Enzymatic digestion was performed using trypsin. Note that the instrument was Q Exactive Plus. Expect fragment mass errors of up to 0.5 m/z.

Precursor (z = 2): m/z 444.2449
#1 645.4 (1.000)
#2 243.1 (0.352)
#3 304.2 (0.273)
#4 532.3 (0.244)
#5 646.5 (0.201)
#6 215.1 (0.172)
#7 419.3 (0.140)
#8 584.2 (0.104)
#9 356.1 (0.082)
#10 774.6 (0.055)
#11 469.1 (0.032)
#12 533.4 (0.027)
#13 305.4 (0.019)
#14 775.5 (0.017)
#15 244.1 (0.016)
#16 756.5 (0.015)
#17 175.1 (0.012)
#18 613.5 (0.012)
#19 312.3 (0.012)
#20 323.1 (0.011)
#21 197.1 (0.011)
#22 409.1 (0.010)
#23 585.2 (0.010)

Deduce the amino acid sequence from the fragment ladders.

Neutral mass 886.475 Da (precursor m/z 444.2449, 2+).

y ions: C-terminus first, starting mass water plus a proton (19.018):
y1 175.1: +156.1 = R
y2 304.2: +129.1 = E
y3 419.3: +115.1 = D
y4 532.3: +113.0 = L/I
y5 645.4: +113.1 = L/I
y6 774.6: +129.2 = E
Delta mass, final y ion to intact peptide (MH+): 112.9 = L/I

b ladder from the N-terminus, baseline proton = 1.007:
b2 243.1: +242.1 = perhaps E + L/I, or K/Q + N (order unknown)
b3 356.1: +113.0 = L/I
b4 469.1: +113.0 = L/I
b5 584.2: +115.1 = D
(MH+ - H2O) less the final b ion: 285.3 = perhaps E + R, or V + W (order unknown)

The assignment is IELIDER, and calculation gives its mass as 886.476 Da. Telling L from I takes more than these masses.

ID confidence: firm
Ion assignments: 175.1 y1+ | 215.1 a2+ | 243.1 b2+ | 304.2 y2+ | 356.1 b3+ | 419.3 y3+ | 469.1 b4+ | 532.3 y4+ | 533.4 y4+ M+1 | 584.2 b5+ | 585.2 b5+ M+1 | 645.4 y5+ | 646.5 y5+ M+1 | 774.6 y6+ | 775.5 y6+ M+1